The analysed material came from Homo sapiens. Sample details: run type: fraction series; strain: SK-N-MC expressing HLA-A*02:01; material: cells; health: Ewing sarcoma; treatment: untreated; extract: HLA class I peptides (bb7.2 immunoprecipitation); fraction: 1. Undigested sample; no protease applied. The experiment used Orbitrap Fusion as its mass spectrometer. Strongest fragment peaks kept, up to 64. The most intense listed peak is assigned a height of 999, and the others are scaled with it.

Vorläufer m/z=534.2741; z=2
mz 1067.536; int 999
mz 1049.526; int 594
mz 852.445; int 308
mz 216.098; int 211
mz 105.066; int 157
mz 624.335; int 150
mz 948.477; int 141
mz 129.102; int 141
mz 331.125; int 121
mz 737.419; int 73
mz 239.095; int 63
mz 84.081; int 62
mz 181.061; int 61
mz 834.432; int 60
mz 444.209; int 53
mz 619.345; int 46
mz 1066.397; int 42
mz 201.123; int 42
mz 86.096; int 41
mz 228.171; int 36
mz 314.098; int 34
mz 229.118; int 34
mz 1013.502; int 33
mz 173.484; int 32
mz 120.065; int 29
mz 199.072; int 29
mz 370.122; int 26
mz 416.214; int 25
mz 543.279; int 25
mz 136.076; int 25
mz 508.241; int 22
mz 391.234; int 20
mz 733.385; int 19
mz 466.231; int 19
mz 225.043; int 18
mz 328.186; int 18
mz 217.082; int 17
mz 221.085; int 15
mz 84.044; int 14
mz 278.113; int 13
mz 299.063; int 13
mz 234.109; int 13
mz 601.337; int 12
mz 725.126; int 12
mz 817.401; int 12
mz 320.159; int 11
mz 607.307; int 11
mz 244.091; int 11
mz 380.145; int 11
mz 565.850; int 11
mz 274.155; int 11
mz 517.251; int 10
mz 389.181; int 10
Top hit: SQDIVKYNT
Est. probability: 99%
Competing matches: none
Chemical formula: C46H74N12O17
Calculated monoisotopic mass: 1066.5295 Da
Bonds covered: 6 of 8
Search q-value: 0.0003
Source protein: Eukaryotic translation initiation factor 3 subunit H (EIF3H, O15372)
Order not fixed by the main ion series: S1-Q2, K6-Y7
Ions assigned:
mz 1067.536; int 999; id parent
mz 1049.526; int 594; id ?
mz 852.445; int 308; id y7
mz 216.098; int 211; id b2
mz 105.066; int 157; id ?
mz 624.335; int 150; id y5
mz 948.477; int 141; id b8
mz 129.102; int 141; id ?
mz 331.125; int 121; id b3
mz 737.419; int 73; id y6
mz 239.095; int 63; id ?
mz 84.081; int 62; id immonium K-NH3
mz 181.061; int 61; id ?
mz 834.432; int 60; id b7
mz 444.209; int 53; id b4
mz 619.345; int 46; id ?
mz 1066.397; int 42; id ?
mz 201.123; int 42; id ?
mz 86.096; int 41; id immonium L/I
mz 228.171; int 36; id ?
mz 314.098; int 34; id b3-NH3
mz 229.118; int 34; id ?
mz 1013.502; int 33; id ?
mz 173.484; int 32; id ?
mz 120.065; int 29; id y1
mz 199.072; int 29; id b2-NH3
mz 370.122; int 26; id ?
mz 416.214; int 25; id a4
mz 543.279; int 25; id b5
mz 136.076; int 25; id immonium Y
mz 508.241; int 22; id y4-NH3
mz 391.234; int 20; id internal VKY
mz 733.385; int 19; id ?
mz 466.231; int 19; id b8-NH3^2+
mz 225.043; int 18; id ?
mz 328.186; int 18; id internal DIV
mz 217.082; int 17; id y2-NH3
mz 221.085; int 15; id ?
mz 84.044; int 14; id immonium Q-NH3
mz 278.113; int 13; id ?
mz 299.063; int 13; id ?
mz 234.109; int 13; id y2
mz 601.337; int 12; id ?
mz 725.126; int 12; id ?
mz 817.401; int 12; id b7-NH3
mz 320.159; int 11; id ?
mz 607.307; int 11; id y5-NH3
mz 244.091; int 11; id ?
mz 380.145; int 11; id y3-NH3
mz 565.850; int 11; id ?
mz 274.155; int 11; id ?
mz 517.251; int 10; id ?
mz 389.181; int 10; id ?